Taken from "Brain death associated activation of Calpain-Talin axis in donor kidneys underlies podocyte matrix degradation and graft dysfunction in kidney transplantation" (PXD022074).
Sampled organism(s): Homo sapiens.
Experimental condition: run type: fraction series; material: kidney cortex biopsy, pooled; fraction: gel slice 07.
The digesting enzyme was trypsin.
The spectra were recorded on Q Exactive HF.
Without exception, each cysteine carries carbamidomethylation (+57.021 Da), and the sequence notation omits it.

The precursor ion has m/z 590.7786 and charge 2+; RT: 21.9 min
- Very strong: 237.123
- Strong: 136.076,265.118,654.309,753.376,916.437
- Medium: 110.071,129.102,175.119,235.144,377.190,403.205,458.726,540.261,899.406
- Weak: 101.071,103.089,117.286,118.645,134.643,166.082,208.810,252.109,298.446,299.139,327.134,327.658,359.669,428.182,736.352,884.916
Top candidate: TYYVNHNNR - secure
Modifications: none
Error: +0.4 ppm
Bond coverage: 6 of 8
Organism: Homo sapiens
Residues the ladder does not order: T1-Y2
What each peak is: 110.071 -> imm(H); 136.076 -> imm(Y); 175.119 -> y1+; 237.123 -> a2+; 252.109 -> internal-NH; 265.118 -> b2+; 299.139 -> internal-YY-CO; 327.134 -> internal-YY; 327.658 -> y5++; 377.190 -> y6++; 403.205 -> y3+; 428.182 -> b3+; 458.726 -> y7++; 540.261 -> y4+; 654.309 -> y5+; 736.352 -> y6-NH3+; 753.376 -> y6+; 899.406 -> y7-NH3+; 916.437 -> y7+